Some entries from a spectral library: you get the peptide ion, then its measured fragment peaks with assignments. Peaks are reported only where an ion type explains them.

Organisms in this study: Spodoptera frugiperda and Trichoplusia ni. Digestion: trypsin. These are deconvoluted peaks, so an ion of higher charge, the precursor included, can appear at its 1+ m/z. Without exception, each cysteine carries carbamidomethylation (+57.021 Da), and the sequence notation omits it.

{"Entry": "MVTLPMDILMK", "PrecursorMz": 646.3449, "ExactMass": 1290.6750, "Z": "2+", "data": [[147.112, 102, "y1"], [203.122, 807, "a2"], [231.116, 450, "b2"], [314.153, 172, "b3-18"], [332.164, 330, "b3"], [344.130, 181, "int PMD"], [391.239, 99, "y3"], [457.212, 120, "int LPMD"], [570.299, 169, "int PMDIL"], [847.438, 999, "y7"], [1061.577, 561, "y9"]]}
Estimated confidence: 99%

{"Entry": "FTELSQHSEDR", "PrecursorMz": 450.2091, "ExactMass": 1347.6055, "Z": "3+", "data": [[120.081, 999, "imm F"], [175.120, 195, "y1"], [215.138, 135, "int EL-28"], [216.099, 23, "int SQ"], [221.129, 244, "a2"], [225.122, 20, "int EL-18"], [243.135, 23, "int EL"], [249.124, 64, "b2"], [290.146, 168, "y2"], [313.139, 26, "y5-18^2"], [322.145, 131, "y5^2"], [377.169, 64, "y6-18^2"], [377.664, 85, "y6-17^2"], [419.189, 77, "y3"], [506.222, 448, "y4"], [643.281, 502, "y5"], [771.340, 146, "y6"], [840.359, 68, "y7-18"], [841.348, 31, "y7-17"], [858.372, 895, "y7"], [971.454, 540, "y8"], [1082.490, 275, "y9-18"], [1100.502, 168, "y9"], [1201.544, 208, "y10"]]}
Estimated confidence: 99%

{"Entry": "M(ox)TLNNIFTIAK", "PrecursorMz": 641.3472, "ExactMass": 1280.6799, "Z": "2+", "data": [[120.081, 64, "imm F"], [129.102, 95, "y1-18"], [130.086, 74, "y1-17"], [147.113, 192, "y1"], [185.092, 135, "b2-64"], [187.144, 68, "int TL-28"], [197.129, 103, "int TL-18"], [200.139, 85, "y2-18"], [215.139, 30, "int TL"], [218.150, 401, "y2"], [221.096, 224, "a2"], [228.134, 69, "int LN"], [229.094, 54, "int NN"], [231.079, 94, "b2-18"], [249.091, 578, "b2"], [331.235, 144, "y3"], [342.178, 148, "int LNN"], [344.162, 61, "b3-18"], [362.171, 135, "b3"], [432.282, 328, "y4"], [476.221, 54, "b4"], [489.246, 53, "int NNIF"], [579.351, 559, "y5"], [632.344, 75, "p-18^2"], [692.436, 215, "y6"], [806.478, 468, "y7"], [903.491, 151, "y8-17"], [920.521, 999, "y8"], [933.451, 67, "b8-18"], [1016.577, 46, "y9-17"], [1033.607, 691, "y9"], [1116.650, 46, "y10-18"], [1134.651, 194, "y10"]]}
Estimated confidence: 99%

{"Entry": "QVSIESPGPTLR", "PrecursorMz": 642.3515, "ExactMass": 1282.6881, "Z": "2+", "data": [[173.129, 59, "int SI-28"], [175.119, 40, "y1"], [183.113, 114, "int SI-18"], [200.140, 273, "a2"], [201.124, 27, "int SI"], [210.124, 70, "b2-18"], [211.108, 31, "b2-17"], [228.134, 103, "b2"], [243.135, 15, "int IE"], [297.156, 86, "b3-18"], [298.139, 35, "b3-17"], [315.165, 47, "b3"], [330.168, 29, "int SIE"], [410.241, 29, "b4-18"], [411.228, 38, "b4-17"], [486.302, 24, "y4"], [539.282, 33, "b5-18"], [540.271, 16, "b5-17"], [543.328, 38, "y5"], [623.352, 25, "y6-17"], [626.316, 19, "b6-18"], [640.378, 485, "y6"], [710.388, 16, "y7-17"], [727.411, 446, "y7"], [838.444, 59, "y8-18"], [839.434, 21, "y8-17"], [856.453, 519, "y8"], [969.537, 165, "y9"], [1056.570, 999, "y10"], [1155.627, 49, "y11"]]}
Estimated confidence: 99%